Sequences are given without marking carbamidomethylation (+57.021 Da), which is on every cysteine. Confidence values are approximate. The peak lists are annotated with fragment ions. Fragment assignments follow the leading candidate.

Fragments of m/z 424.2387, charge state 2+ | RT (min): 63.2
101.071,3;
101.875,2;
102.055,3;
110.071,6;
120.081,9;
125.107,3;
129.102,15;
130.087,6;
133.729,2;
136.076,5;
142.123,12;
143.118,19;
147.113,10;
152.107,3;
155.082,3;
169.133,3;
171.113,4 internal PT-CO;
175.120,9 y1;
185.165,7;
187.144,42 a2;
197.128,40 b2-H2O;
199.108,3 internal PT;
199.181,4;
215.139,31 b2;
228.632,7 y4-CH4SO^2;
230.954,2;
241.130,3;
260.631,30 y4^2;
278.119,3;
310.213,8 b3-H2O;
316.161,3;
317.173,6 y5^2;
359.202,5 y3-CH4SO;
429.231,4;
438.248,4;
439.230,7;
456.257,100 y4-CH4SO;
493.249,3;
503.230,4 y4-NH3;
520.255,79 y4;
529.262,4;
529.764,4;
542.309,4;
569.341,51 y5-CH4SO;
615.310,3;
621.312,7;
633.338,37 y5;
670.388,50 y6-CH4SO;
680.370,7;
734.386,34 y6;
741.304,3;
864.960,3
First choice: ITLPTM[Oxidation]R (prob. 0.75)
Precursor neutral mass: 846.463 Da

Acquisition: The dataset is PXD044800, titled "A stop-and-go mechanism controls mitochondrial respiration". Derived from Saccharomyces cerevisiae. The study asks how assembly of respiratory complex IV and ATP synthase (complex V) is coordinated in yeast mitochondria, identifying the protein Mra1 as a brake on complex IV assembly. Mitochondria from wild-type and knockout yeast were analysed by complexome profiling (blue-native gel slices) and by differential label-free proteomics of triplicate mitochondrial preparations. Sample details: material: mitochondria. Proteins were digested with trypsin. Instrument used: Orbitrap Exploris 480.